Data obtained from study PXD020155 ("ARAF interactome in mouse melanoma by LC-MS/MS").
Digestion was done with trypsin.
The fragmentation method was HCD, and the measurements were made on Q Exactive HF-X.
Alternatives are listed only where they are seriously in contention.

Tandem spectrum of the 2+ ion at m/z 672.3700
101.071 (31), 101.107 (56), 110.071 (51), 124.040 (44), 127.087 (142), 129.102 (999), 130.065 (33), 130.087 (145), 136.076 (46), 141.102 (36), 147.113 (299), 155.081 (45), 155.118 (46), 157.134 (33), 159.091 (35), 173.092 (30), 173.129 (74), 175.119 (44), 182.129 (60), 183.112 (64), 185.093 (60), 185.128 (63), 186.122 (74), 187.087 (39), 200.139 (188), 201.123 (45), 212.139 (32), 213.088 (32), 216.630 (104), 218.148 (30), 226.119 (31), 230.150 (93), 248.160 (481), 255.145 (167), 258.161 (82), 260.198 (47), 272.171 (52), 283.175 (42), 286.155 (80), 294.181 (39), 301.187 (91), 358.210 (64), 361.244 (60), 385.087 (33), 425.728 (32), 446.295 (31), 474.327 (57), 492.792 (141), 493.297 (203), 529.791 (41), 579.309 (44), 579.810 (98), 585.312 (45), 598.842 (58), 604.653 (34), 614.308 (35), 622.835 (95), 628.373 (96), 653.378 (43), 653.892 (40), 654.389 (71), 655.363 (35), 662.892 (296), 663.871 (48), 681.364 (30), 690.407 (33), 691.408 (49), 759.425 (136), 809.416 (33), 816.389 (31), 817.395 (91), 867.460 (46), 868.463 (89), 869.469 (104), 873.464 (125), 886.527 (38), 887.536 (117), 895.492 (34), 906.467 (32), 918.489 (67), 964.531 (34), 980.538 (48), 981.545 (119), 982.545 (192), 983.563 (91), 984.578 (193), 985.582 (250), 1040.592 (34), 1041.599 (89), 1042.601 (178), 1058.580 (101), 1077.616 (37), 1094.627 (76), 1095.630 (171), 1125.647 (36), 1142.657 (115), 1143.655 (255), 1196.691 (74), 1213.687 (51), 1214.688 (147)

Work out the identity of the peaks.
[(147.11, "y1"), (260.20, "y2"), (446.30, "y4"), (759.43, "y7"), (873.46, "y8"), (1058.58, "y10"), (529.79, "y10²⁺"), (622.84, "y11²⁺"), (286.16, "b2"), (585.31, "b5"), (129.10, "y1-H2O"), (130.09, "y1-NH3"), (983.56, "y9-H2O"), (258.16, "a2"), (101.11, "Imm-K"), (159.09, "Imm-W")]

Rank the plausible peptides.
1) VWGKNPTDSVLK (0.99)

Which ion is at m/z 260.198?
The peak at m/z 260.198 is y2: the last 2 residues (LK), charge 1+.

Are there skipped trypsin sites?
Missed after K4; count 1.

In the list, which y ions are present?
y1, y2, y4, y7, y8, y10 and y11.